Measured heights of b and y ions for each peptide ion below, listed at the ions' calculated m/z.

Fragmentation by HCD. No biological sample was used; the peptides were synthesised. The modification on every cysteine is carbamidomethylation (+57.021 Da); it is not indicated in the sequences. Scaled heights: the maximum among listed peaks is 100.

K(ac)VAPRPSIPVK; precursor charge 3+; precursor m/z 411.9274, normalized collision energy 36
147.113 / 93 <y1>
171.113 / 7 <b3++>
246.181 / 17 <y2>
270.181 / 29 <b2>
297.690 / 15 <b5++>
341.218 / 14 <b3>
343.234 / 46 <y3>
346.216 / 3 <b6++>
389.732 / 31 <b7++>
446.274 / 6 <b8++>
447.282 / 9 <y8++>
482.801 / 25 <y9++>
532.335 / 12 <y10++>
594.372 / 100 <b5>
640.403 / 9 <y6>
778.457 / 64 <b7>
891.541 / 48 <b8>
893.557 / 13 <y8>
964.594 / 3 <y9>

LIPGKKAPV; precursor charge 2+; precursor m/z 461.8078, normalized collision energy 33
215.139 / 11 <y2>
227.175 / 7 <b2>
286.176 / 2 <y3>
300.197 / 1 <y6++>
348.724 / 100 <y7++>
405.266 / 2 <y8++>
414.271 / 4 <y4>
542.366 / 3 <y5>
599.388 / 10 <y6>
696.440 / 30 <y7>

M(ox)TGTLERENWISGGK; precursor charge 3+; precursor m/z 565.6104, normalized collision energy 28
147.113 / 5 <y1>
204.134 / 2 <y2>
249.090 / 16 <b2>
261.156 / 5 <y3>
348.188 / 23 <y4>
461.272 / 9 <y5>
523.773 / 9 <y9++>
588.294 / 21 <y10++>
644.836 / 23 <y11++>
647.351 / 5 <y6>
695.360 / 21 <y12++>
723.870 / 100 <y13++>
761.394 / 2 <y7>
774.394 / 30 <y14++>

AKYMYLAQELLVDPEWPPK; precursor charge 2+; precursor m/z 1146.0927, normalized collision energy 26
341.218 / 100 <y3>
494.243 / 5 <b4>
527.298 / 15 <y4>
657.307 / 10 <b5>
753.393 / 75 <y6>
770.391 / 20 <b6>
841.428 / 15 <b7>
868.420 / 55 <y7>
967.488 / 25 <y8>
969.486 / 15 <b8>
1080.572 / 20 <y9>
1098.529 / 15 <b9>
1193.656 / 20 <y10>
1211.613 / 20 <b10>
1322.699 / 15 <y11>
1324.697 / 15 <b11>
1423.765 / 25 <b12>
1450.758 / 10 <y12>
1521.795 / 15 <y13>
1538.792 / 20 <b13>
1950.967 / 5 <b16>

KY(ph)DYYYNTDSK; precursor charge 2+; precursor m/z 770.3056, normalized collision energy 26
147.113 / 18 <y1>
234.145 / 100 <y2>
349.172 / 22 <y3>
372.132 / 17 <b2>
450.219 / 23 <y4>
487.159 / 27 <b3>
564.262 / 33 <y5>
596.223 / 2 <b8++>
650.222 / 21 <b4>
653.737 / 2 <b9++>
727.326 / 46 <y6>
813.286 / 37 <b5>
890.389 / 30 <y7>
976.349 / 37 <b6>
1053.452 / 32 <y8>
1090.392 / 16 <b7>
1168.479 / 26 <y9>
1191.439 / 9 <b8>
1306.466 / 67 <b9>
1393.498 / 12 <b10>
1411.509 / 32 <y10>

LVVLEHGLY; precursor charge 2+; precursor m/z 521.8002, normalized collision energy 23
182.081 / 35 <y1>
213.160 / 100 <b2>
312.228 / 17 <b3>
374.721 / 1 <b7++>
415.724 / 19 <y7++>
425.312 / 2 <b4>
431.263 / 4 <b8++>
465.258 / 2 <y8++>
489.246 / 5 <y4>
618.288 / 7 <y5>
731.372 / 19 <y6>
748.435 / 2 <b7>
830.441 / 85 <y7>
861.519 / 16 <b8>
929.509 / 6 <y8>

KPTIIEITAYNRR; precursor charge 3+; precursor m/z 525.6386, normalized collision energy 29
226.155 / 6 <b2>
447.251 / 5 <y7++>
511.773 / 2 <y8++>
568.315 / 8 <y9++>
624.857 / 11 <y10++>
675.380 / 30 <y11++>
682.413 / 1 <b6>
723.907 / 100 <y12++>

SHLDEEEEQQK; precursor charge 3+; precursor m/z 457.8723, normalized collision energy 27
147.113 / 28 <y1>
225.098 / 42 <b2>
275.171 / 18 <y2>
291.630 / 5 <b5++>
338.182 / 28 <b3>
403.230 / 23 <y3>
453.209 / 63 <b4>
532.273 / 69 <y4>
582.252 / 100 <b5>
661.315 / 65 <y5>
711.294 / 67 <b6>
790.358 / 6 <y6>
840.337 / 25 <b7>
969.380 / 8 <b8>